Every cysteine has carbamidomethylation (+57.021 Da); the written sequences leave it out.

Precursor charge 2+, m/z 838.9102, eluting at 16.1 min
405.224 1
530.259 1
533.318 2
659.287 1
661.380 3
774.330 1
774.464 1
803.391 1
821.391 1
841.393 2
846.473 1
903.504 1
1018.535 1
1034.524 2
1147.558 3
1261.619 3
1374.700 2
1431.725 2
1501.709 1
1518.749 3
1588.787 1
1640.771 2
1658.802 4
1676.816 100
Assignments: 405.224 is y3, 530.259 is b6, 533.318 is y4, 659.287 is b7, 661.380 is y5, 774.330 is b8, 774.464 is y6, 803.391 is y14^2, 903.504 is y7, 1018.535 is y8, 1147.558 is y9, 1261.619 is y10, 1374.700 is y11, 1431.725 is y12, 1501.709 is y13-17, 1518.749 is y13, 1588.787 is y14-17, 1676.816 is precursor
Match: ASSGLNEDEIQKMVR, probability 99%
PTMs: none | Molecular formula: C68H117N21O26S | Explained intensity: 91% | Bonds covered: 12 of 14 | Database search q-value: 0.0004

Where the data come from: Peptides were produced with trypsin as the protease. Measured on timsTOF Pro.